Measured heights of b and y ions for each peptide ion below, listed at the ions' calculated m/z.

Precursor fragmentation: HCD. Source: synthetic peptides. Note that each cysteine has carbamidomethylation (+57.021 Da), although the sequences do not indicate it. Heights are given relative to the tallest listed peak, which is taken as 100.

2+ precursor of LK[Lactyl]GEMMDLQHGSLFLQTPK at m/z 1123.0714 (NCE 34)
147.113/23.5 <y1>
244.166/100.0 <y2>
314.207/42.8 <b2>
345.213/33.6 <y3>
371.229/25.5 <b3>
473.272/11.7 <y4>
500.271/16.2 <b4>
564.314/3.1 <y10^2>
586.356/14.4 <y5>
631.312/4.8 <b5>
700.321/6.2 <b12^2>
733.424/13.7 <y6>
807.919/3.7 <y14^2>
846.508/5.3 <y7>
873.439/7.8 <y15^2>
877.379/10.5 <b7>
933.540/7.0 <y8>
966.471/12.6 <y17^2>
990.463/4.5 <b8>
990.562/36.5 <y9>
1066.529/8.0 <y18^2>
1127.621/47.3 <y10>
1255.581/9.7 <b10>
1312.602/7.0 <b11>
1368.763/17.5 <y12>
1399.634/10.0 <b12>
1483.790/17.7 <y13>
1512.719/9.5 <b13>
1614.831/12.3 <y14>
1659.787/13.7 <b14>
1745.871/6.6 <y15>
1772.871/10.4 <b15>
1900.930/9.6 <b16>
1931.935/6.4 <y17>

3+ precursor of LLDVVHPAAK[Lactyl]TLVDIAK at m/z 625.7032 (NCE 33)
147.113/19.6 <y1>
218.150/23.7 <y2>
227.175/26.8 <b2>
331.234/15.5 <y3>
342.202/14.7 <b3>
441.271/1.7 <b4>
446.261/14.8 <y4>
540.339/1.2 <b5>
545.329/10.7 <y5>
599.856/17.7 <y11^2>
609.348/1.4 <b11^2>
658.413/7.2 <y6>
668.385/21.9 <y12^2>
677.398/4.6 <b6>
717.919/4.1 <y13^2>
759.461/16.6 <y7>
767.454/6.5 <y14^2>
824.967/55.5 <y15^2>
881.509/14.5 <y16^2>
916.525/1.8 <b9>
959.577/10.0 <y8>
1030.614/9.2 <y9>
1101.651/10.8 <y10>
1116.641/1.6 <b10>
1198.704/100.0 <y11>
1217.689/2.2 <b11>
1335.763/8.8 <y12>
1544.868/1.0 <b14>

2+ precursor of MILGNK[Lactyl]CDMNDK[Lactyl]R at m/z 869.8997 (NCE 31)
175.119/29.2 <y1>
245.132/100.0 <b2>
358.216/13.4 <b3>
375.235/86.6 <y2>
415.237/3.9 <b4>
425.690/0.4 <y6^2>
490.262/19.0 <y3>
505.705/3.0 <y7^2>
529.280/4.7 <b5>
604.305/28.2 <y4>
625.272/2.8 <b10^2>
682.786/2.6 <b11^2>
691.295/5.8 <y10^2>
729.396/7.4 <b6>
735.345/39.1 <y5>
747.837/1.7 <y11^2>
850.372/42.2 <y6>
1010.403/0.2 <y7>
1249.537/1.0 <b10>
1364.564/5.4 <b11>
1381.583/17.6 <y10>
1564.680/0.2 <b12>